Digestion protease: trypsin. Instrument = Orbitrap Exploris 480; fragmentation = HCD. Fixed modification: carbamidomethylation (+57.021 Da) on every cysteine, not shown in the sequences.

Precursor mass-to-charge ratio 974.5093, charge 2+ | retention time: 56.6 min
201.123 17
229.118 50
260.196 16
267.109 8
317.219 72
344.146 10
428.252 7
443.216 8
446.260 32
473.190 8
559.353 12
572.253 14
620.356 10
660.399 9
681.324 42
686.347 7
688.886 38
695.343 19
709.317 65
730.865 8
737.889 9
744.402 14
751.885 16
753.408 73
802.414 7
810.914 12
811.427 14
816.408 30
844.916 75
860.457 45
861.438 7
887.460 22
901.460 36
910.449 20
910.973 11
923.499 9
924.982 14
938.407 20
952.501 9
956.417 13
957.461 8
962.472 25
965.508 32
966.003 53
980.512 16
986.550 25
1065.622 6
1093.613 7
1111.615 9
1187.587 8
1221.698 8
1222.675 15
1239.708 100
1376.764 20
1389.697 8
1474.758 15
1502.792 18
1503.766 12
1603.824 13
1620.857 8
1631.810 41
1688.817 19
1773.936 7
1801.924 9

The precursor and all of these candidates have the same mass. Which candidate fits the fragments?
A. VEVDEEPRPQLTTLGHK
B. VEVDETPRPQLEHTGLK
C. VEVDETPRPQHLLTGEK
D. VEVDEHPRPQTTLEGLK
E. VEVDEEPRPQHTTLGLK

D, namely VEVDEHPRPQTTLEGLK. The b and y ions that match come to 12 for A, 18 for B, 13 for C, 30 for D and 18 for E.

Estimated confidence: 99%
Peaks accounted for: 1239.71 [y11]; 844.92 [b15 2+]; 753.41 [y13 2+]; 317.22 [y3]; 709.32 [b6]; 966.00 [precursor-NH3 2+]; 229.12 [b2]; 860.46 [y15 2+]; 681.32 [a6]; 1631.81 [b14]; 688.89 [y12 2+]; 901.46 [b16 2+]; 965.51 [precursor-H2O 2+]; 446.26 [y4]; 816.41 [b14 2+]; 962.47 [b8]; 986.55 [y9]; 1376.76 [y12]; 695.34 [b12 2+]; 1688.82 [b15]; 201.12 [a2]; 751.89 [b13 2+]; 260.20 [y2]; 1222.68 [y11-NH3]; 744.40 [y7-NH3]; 924.98 [y16 2+]; 572.25 [b5]; 1603.82 [y14-NH3]; 559.35 [y5]; 810.91 [y14 2+]; 620.36 [y11 2+]; 344.15 [int EVD]; 1801.92 [b16]; 660.40 [y6]; 473.19 [int EVDE]; 1221.70 [y11-H2O]; 267.11 [int EH]; 1389.70 [b12]; 1620.86 [y14]; 1187.59 [b10]; 443.22 [b4]; 686.35 [b12-H2O 2+]; 428.25 [y4-H2O]; 802.41 [y14-NH3 2+]